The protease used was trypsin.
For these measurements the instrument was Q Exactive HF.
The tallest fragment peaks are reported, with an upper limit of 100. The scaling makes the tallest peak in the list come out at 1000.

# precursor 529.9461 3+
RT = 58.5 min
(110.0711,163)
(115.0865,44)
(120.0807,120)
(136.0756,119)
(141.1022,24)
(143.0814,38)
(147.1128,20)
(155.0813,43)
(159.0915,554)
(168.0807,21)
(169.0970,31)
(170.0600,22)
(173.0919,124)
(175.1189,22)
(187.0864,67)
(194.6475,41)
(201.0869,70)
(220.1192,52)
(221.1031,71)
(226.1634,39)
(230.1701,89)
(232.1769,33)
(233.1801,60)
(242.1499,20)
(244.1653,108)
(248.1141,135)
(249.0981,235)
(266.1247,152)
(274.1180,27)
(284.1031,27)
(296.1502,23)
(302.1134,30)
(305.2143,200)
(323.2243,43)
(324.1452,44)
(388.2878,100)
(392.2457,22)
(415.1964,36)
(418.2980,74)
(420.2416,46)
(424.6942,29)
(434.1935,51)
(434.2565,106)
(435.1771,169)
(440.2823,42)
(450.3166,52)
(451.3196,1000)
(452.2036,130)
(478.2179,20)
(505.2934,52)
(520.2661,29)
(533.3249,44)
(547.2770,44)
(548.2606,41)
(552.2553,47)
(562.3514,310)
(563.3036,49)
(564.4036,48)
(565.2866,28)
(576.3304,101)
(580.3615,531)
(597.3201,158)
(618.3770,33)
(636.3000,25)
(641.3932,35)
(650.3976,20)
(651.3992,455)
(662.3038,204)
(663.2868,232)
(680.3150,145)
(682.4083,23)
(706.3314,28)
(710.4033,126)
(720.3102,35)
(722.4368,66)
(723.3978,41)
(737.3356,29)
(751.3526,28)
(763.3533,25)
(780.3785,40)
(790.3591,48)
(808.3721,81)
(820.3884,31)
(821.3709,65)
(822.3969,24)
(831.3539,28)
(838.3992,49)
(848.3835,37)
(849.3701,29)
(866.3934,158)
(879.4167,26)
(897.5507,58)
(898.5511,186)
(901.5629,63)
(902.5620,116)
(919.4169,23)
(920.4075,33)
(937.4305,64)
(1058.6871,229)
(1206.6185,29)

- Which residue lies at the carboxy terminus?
  K, that is, lysine.

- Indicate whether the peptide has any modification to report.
  Yes. Present: a TMTpro tag on K10.

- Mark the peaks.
  110.0711 is Imm-H, 115.0865 is AA-CO internal, 143.0814 is AA internal, 159.0915 is Imm-W, 173.0919 is AE-CO internal, 201.0869 is AE internal, 226.1634 is y1²⁺, 248.1141 is b2-H2O, 249.0981 is b2-NH3, 266.1247 is b2, 274.1180 is DW-CO internal, 296.1502 is HW-CO internal, 302.1134 is DW internal, 305.2143 is tag ion, 324.1452 is HW internal, 415.1964 is WLD internal, 424.6942 is b6-H2O²⁺, 434.1935 is b3-H2O, 435.1771 is b3-NH3, 451.3196 is y1, 452.2036 is b3, 547.2770 is b4-H2O, 548.2606 is b4-NH3, 552.2553 is HWLD internal, 562.3514 is y2-H2O, 565.2866 is b4, 580.3615 is y2, 651.3992 is y3, 662.3038 is b5-H2O, 663.2868 is b5-NH3, 680.3150 is b5, 722.4368 is y4, 838.3992 is a6, 848.3835 is b6-H2O, 849.3701 is b6-NH3, 866.3934 is b6, 919.4169 is b7-H2O, 920.4075 is b7-NH3, 937.4305 is b7

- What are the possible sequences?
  {"QHWLDWAAEK(+304.21)": 0.99}

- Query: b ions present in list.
  b2, b3, b4, b5, b6 and b7.